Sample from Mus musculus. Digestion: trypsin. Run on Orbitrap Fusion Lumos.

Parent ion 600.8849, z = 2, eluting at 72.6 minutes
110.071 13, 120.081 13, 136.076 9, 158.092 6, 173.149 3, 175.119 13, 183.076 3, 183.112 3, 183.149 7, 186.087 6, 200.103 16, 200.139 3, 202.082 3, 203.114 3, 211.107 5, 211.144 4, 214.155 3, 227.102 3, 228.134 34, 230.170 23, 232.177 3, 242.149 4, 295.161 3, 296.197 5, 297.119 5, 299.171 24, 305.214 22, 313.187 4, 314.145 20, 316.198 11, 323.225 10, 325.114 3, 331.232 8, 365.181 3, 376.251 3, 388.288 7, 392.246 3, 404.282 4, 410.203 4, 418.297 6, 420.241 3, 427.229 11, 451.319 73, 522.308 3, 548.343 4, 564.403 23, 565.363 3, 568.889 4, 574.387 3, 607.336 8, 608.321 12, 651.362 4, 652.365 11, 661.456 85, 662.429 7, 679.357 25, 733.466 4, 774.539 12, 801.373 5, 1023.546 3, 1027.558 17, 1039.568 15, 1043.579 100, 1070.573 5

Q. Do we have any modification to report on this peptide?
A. Yes, namely a TMTpro tag on K8.

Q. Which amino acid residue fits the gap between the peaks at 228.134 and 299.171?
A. The observed gap, 71.037, agrees with the residue mass of alanine (A), 71.037.

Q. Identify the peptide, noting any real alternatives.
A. INAQLPLK[TMTpro]
Probability correct: 0.99
Other contenders: none in contention

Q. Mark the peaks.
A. 200.139 a2, 211.107 b2-NH3, 228.134 b2, 299.171 b3, 305.214 intact tag, 313.187 int AQL, 314.145 int NAQ, 410.203 b4-NH3, 427.229 b4, 451.319 y1, 522.308 b5-H2O, 564.403 y2, 661.456 y3, 774.539 y4

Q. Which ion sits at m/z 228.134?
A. The ion observed at m/z 228.134 is b2. It represents the first 2 residues (IN), charge 1+.

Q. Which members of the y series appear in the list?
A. y1, y2, y3 and y4.